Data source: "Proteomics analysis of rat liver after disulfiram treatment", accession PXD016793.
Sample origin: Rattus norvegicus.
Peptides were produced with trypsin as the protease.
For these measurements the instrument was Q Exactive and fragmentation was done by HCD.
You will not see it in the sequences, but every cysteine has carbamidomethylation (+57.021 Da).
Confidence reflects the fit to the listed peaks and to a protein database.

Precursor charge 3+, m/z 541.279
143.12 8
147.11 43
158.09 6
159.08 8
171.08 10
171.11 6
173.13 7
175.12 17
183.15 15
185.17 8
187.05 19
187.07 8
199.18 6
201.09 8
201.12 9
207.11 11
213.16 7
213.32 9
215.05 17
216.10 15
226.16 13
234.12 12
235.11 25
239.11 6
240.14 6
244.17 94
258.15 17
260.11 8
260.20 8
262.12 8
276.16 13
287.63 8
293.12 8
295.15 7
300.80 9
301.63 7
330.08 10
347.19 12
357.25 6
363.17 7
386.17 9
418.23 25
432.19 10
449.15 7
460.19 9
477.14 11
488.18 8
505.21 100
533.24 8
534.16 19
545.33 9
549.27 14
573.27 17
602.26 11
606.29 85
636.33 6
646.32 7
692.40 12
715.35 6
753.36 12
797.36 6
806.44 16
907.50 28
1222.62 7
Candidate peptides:
- M[+15.9949]KDNPLTNFSTIPK	99%
Calculated monoisotopic mass: 1620.8181 Da; Matched intensity: 38%; Bond coverage: 9 of 13; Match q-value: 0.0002; Neutral mass: 1620.815 Da; Residues the ladder does not order: M1-N4, S10-T11
Marked peaks:
143.12 8 ?
147.11 43 y1
158.09 6 ?
159.08 8 ?
171.08 10 ?
171.11 6 ?
173.13 7 ?
175.12 17 ?
183.15 15 ?
185.17 8 ?
187.05 19 ?
187.07 8 ?
199.18 6 ?
201.09 8 ?
201.12 9 ?
207.11 11 ?
213.16 7 ?
213.32 9 ?
215.05 17 ?
216.10 15 ?
226.16 13 y2-H2O
234.12 12 ?
235.11 25 ?
239.11 6 ?
240.14 6 ?
244.17 94 y2
258.15 17 ?
260.11 8 ?
260.20 8 ?
262.12 8 ?
276.16 13 ?
287.63 8 ?
293.12 8 b5-NH3^2
295.15 7 ?
300.80 9 ?
301.63 7 b5^2
330.08 10 ?
347.19 12 ?
357.25 6 y3
363.17 7 a3
386.17 9 ?
418.23 25 ?
432.19 10 ?
449.15 7 ?
460.19 9 ?
477.14 11 ?
488.18 8 b4-NH3
505.21 100 b4
533.24 8 ?
534.16 19 ?
545.33 9 y5
549.27 14 ?
573.27 17 ?
602.26 11 b5
606.29 85 ?
636.33 6 ?
646.32 7 ?
692.40 12 y6
715.35 6 b6
753.36 12 ?
797.36 6 ?
806.44 16 y7
907.50 28 y8
1222.62 7 ?